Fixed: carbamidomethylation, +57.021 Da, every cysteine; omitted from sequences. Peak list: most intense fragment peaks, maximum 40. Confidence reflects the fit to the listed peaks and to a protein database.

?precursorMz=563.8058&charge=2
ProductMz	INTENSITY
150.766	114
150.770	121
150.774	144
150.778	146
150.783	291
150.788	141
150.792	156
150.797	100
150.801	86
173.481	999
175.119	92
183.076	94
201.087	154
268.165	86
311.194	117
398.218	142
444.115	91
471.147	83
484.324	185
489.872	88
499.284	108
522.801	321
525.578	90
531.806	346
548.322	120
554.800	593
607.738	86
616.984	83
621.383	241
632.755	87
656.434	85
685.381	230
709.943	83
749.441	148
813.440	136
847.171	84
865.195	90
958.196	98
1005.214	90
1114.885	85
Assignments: {"175.12": "y1", "183.08": "b2-H2O", "201.09": "b2", "484.32": "y4-CH4SO", "499.28": "y8 2+", "531.81": "parent-CH4SO 2+", "548.32": "y4", "554.80": "parent-H2O 2+", "621.38": "y5-CH4SO", "685.38": "y5", "749.44": "y6-CH4SO", "813.44": "y6"}
Potential peptides:
1. EAIQHM(ox)IIR | 0.80
2. EAIQHM(ox)LIR | 0.15
These differ only by I and L, which have the same mass.
Precursor neutral mass: 1125.597 Da

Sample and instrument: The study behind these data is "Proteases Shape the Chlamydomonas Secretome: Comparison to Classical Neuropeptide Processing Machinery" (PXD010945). Organism(s): Chlamydomonas reinhardtii. Soluble mating secretome separated by SDS-PAGE, gel slices in-gel digested with trypsin; nanoUPLC C18 reversed-phase, 3-35% acetonitrile gradient, Orbitrap Fusion DDA; Mascot search. Experimental condition: material: soluble secretome of mating gametes; extract: SDS-PAGE gel slice, tryptic digest. The digest was prepared with trypsin. Fragmentation was carried out by HCD, with Orbitrap Fusion as the instrument.